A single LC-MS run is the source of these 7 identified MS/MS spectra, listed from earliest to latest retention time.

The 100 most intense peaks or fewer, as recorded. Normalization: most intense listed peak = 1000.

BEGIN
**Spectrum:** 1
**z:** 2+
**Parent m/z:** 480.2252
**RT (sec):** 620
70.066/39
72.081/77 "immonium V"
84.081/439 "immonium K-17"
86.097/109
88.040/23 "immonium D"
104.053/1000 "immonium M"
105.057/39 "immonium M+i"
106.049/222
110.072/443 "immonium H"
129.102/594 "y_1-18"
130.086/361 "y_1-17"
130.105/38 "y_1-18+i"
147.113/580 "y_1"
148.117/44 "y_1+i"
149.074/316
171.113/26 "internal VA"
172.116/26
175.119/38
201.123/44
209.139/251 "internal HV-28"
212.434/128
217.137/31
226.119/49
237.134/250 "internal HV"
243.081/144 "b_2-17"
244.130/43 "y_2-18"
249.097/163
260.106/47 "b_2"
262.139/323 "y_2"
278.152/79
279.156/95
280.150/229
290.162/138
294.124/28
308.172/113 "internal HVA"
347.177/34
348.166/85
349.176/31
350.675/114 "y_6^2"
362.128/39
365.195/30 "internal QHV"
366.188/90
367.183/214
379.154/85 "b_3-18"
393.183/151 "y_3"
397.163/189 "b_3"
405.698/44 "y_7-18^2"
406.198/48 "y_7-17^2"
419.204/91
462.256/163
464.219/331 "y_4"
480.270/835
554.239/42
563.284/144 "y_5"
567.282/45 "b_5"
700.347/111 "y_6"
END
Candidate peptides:
#1 MQHVAMDK	firm

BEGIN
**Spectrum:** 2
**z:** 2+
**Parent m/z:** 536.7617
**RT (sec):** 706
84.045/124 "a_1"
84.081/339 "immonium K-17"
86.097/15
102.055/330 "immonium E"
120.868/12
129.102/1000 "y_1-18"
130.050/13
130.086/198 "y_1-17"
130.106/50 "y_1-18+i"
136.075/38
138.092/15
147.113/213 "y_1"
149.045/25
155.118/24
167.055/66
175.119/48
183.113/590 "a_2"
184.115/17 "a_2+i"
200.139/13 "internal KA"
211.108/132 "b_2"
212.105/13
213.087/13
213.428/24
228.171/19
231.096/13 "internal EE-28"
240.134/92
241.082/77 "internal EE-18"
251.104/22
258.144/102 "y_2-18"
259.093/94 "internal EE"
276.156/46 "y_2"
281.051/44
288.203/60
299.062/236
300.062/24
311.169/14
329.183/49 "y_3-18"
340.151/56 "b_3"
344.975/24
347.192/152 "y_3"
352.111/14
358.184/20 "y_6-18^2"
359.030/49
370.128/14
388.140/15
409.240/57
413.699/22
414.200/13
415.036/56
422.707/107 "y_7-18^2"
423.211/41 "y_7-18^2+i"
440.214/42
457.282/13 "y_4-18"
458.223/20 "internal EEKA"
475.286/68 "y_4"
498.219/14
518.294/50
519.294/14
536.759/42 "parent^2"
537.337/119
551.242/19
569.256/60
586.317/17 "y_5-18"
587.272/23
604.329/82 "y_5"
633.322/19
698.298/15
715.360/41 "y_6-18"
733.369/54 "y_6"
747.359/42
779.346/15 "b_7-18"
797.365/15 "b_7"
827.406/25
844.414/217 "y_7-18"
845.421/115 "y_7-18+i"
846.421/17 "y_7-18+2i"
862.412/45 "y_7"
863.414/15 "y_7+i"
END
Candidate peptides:
#1 (-17.03)-QVEEEKAEK	firm

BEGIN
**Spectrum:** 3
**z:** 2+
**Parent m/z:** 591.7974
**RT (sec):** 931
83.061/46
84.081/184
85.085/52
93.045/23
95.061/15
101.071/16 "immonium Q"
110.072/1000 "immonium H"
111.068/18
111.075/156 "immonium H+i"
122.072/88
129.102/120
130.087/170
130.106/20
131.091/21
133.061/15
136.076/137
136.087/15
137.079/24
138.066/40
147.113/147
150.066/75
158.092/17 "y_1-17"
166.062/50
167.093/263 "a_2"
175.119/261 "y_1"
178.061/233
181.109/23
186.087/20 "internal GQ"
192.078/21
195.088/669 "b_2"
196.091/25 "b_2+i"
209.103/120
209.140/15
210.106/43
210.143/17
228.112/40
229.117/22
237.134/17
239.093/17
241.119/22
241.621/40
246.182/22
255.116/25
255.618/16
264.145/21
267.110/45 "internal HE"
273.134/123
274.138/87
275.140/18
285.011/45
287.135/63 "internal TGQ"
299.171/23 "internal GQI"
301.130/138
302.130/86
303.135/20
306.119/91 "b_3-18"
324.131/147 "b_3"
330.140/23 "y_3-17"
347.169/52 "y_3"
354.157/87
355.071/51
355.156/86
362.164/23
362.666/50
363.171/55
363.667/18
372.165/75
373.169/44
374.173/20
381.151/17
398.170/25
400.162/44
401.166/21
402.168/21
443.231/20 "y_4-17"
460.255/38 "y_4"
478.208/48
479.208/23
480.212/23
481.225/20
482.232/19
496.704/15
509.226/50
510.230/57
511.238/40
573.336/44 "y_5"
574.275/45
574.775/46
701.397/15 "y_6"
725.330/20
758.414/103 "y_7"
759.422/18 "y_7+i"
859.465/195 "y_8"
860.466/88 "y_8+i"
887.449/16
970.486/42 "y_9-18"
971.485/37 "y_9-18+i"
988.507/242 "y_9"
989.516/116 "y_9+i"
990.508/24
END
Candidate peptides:
#1 GHETGQIIGDR	firm

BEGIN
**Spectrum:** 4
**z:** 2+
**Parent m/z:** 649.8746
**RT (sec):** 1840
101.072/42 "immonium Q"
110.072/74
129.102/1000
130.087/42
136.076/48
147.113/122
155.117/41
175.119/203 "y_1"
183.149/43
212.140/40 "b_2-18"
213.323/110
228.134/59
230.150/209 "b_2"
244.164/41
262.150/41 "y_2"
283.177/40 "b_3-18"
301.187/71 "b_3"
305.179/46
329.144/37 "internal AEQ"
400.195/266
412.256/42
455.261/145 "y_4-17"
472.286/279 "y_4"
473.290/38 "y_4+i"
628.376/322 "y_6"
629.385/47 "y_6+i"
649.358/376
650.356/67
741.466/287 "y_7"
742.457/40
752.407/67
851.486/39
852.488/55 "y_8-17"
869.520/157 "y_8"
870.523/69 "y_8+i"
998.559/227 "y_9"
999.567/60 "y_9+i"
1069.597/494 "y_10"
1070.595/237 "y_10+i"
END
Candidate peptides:
#1 TKAEQLGVPISR	firm

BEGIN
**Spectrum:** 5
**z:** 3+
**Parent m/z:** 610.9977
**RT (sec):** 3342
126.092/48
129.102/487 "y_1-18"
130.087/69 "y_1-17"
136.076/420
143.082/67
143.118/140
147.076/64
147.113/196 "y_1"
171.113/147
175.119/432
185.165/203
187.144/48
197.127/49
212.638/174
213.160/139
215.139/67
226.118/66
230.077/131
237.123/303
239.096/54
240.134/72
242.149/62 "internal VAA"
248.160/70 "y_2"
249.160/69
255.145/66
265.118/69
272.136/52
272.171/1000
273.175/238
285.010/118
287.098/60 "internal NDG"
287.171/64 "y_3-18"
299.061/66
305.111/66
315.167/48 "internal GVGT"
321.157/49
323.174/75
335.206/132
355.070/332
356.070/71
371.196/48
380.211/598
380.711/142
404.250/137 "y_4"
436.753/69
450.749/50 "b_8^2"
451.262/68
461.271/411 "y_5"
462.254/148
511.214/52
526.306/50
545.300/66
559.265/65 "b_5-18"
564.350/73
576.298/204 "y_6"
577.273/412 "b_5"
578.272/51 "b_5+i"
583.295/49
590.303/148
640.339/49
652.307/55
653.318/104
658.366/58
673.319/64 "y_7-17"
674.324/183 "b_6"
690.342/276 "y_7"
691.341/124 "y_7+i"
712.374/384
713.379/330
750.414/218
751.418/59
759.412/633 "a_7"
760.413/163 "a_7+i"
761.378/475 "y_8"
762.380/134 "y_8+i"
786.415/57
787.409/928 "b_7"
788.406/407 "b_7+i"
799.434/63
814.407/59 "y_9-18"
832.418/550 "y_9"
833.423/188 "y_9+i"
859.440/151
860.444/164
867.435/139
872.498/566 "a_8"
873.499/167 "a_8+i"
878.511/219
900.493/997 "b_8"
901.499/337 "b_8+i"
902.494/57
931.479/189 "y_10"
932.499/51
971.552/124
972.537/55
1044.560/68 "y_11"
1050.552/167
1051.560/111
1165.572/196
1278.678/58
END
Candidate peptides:
#1 TGFRDPILVAANDGVGTK	firm
Likely interfering peptide: SSITYIDGDKGELLYR [z=3] - 175.119 y_1, 564.350 y_4, 750.414 y_6, 878.511 y_7, 1050.552 y_9

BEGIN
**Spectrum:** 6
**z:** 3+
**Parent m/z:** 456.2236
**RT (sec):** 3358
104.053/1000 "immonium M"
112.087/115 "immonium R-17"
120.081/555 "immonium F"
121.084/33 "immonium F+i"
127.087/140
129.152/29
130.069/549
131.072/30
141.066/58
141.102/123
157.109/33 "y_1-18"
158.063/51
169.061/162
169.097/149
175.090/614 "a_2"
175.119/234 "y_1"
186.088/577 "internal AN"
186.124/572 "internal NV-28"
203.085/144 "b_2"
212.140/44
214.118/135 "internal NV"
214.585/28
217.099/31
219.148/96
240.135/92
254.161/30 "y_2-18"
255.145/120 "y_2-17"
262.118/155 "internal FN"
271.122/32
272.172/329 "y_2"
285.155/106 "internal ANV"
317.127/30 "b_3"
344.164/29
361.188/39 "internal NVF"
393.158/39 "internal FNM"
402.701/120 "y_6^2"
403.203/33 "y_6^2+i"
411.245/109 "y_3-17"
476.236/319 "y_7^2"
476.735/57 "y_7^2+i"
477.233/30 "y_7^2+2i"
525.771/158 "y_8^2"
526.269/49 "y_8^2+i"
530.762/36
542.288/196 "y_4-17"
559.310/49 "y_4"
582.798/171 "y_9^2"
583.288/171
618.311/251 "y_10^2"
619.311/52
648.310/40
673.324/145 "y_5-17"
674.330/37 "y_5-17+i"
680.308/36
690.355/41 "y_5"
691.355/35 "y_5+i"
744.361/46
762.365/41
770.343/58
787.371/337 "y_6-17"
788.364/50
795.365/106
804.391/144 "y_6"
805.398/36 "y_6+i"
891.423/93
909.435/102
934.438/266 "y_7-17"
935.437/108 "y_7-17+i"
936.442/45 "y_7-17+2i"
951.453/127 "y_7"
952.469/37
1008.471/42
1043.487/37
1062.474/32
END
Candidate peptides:
#1 MANVFNMMRPR	firm

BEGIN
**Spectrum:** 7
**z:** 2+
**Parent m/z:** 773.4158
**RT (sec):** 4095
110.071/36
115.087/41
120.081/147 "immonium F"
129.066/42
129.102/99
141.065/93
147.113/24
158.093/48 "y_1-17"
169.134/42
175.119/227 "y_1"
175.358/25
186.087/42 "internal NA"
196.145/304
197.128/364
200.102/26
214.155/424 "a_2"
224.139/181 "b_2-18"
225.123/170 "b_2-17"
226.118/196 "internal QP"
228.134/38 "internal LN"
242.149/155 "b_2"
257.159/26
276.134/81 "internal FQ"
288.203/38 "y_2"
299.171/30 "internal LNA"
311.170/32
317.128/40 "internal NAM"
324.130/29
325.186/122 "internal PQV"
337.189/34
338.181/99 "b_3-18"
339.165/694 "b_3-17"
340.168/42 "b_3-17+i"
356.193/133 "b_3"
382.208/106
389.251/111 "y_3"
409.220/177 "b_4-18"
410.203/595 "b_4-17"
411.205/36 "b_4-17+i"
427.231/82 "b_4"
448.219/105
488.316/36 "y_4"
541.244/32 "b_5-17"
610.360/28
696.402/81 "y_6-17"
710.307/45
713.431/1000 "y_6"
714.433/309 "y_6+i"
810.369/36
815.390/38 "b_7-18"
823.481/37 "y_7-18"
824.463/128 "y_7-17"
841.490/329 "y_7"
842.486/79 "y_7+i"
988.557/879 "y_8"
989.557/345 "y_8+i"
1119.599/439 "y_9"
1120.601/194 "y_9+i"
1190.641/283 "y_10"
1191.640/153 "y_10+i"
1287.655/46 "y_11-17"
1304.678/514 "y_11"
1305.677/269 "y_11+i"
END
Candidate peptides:
#1 QLNAMFQPQVTLR	firm

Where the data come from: Organism(s): Hyphomicrobium sp. MC8b. Cell pellets lysed in LDS buffer with bead beating; short SDS-PAGE, single gel band in-gel trypsin digestion; nanoLC C18 90-min gradient on Q Exactive HF, Top20 data-dependent HCD, label-free quantification. Experimental condition: strain: MC8b; material: cells; medium: mineral minimal medium; time: exponential phase; genome: PRJEB40967. Protease: trypsin. Data were collected on Q Exactive HF.